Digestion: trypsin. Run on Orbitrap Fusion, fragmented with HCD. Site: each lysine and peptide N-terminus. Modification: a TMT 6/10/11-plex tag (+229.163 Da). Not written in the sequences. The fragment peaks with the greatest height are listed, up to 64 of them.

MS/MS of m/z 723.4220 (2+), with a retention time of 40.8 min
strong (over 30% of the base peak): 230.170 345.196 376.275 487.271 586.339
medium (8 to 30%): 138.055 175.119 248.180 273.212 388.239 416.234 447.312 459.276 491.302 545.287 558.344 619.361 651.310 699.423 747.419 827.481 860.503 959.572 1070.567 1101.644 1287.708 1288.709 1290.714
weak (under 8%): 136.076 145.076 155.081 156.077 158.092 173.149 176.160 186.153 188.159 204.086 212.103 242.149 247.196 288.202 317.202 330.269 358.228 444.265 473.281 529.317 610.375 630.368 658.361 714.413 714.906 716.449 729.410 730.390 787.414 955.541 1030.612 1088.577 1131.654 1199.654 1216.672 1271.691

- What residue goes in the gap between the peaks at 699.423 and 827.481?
  Spacing 128.058 -> glutamine (Q), residue mass 128.059.

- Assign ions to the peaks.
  {"230.17": "intact tag", "242.15": "LQ internal", "317.20": "a1+", "345.20": "b1+", "376.28": "y1+", "388.24": "a2+", "416.23": "b2+", "459.28": "a3+", "487.27": "b3+", "491.30": "y2+", "558.34": "a4+", "586.34": "b4+", "619.36": "y3+", "699.42": "b5+", "714.41": "prec-H2O++", "714.91": "prec-NH3++", "729.41": "y4-H2O+", "730.39": "y4-NH3+", "747.42": "y4+", "827.48": "b6+", "860.50": "y5+", "955.54": "b7+", "959.57": "y6+", "1030.61": "y7+", "1070.57": "b8+", "1101.64": "y8+"}

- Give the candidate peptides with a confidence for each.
  DAAVLQQDK - 99%

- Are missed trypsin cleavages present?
  None were missed.